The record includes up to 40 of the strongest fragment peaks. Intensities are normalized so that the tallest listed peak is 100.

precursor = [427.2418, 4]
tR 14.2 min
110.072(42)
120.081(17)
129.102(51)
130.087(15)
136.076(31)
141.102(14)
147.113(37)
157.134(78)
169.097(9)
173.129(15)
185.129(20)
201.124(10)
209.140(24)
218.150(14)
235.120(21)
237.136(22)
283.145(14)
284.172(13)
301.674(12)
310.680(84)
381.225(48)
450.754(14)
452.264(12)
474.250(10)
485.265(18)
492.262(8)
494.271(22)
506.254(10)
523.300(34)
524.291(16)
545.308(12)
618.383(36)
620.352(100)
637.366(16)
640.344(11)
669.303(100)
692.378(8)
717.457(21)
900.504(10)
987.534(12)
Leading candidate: KKPMSLASGSVPAAPHK, probability 0.99
Molecular formula: C75H128N22O21S
Monoisotopic mass: 1704.9345 Da
Explained intensity: 65%
From protein: Microtubule-associated protein 4 (Map4, P27546)
Protein positions: 709-725
Protein's organism: Mus musculus
Measured neutral mass: 1704.938 Da
Residues whose order the peaks leave open: P3-G9
Peak assignments: 147.11 -> y1 | 284.17 -> y2 | 381.23 -> y3 | 452.26 -> y4 | 523.30 -> y5 | 620.35 -> y6 | 310.68 -> y6^2 | 129.10 -> b2^2 | 900.50 -> b9 | 450.75 -> b9^2 | 987.53 -> b10 | 494.27 -> b10^2 | 130.09 -> y1-NH3 | 485.27 -> b10-H2O^2 | 141.10 -> int PA-CO | 157.13 -> int LA-CO | 169.10 -> int PA | 173.13 -> int SL-CO | 185.13 -> int LA | 201.12 -> int SL | 235.12 -> int PH | 474.25 -> int PAAPH | 110.07 -> H immonium

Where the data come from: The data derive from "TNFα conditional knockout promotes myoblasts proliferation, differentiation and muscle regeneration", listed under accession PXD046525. This sample is of Mus musculus origin. Digestion enzyme: trypsin. The spectra come from Orbitrap Exploris 480, and fragmentation was by HCD.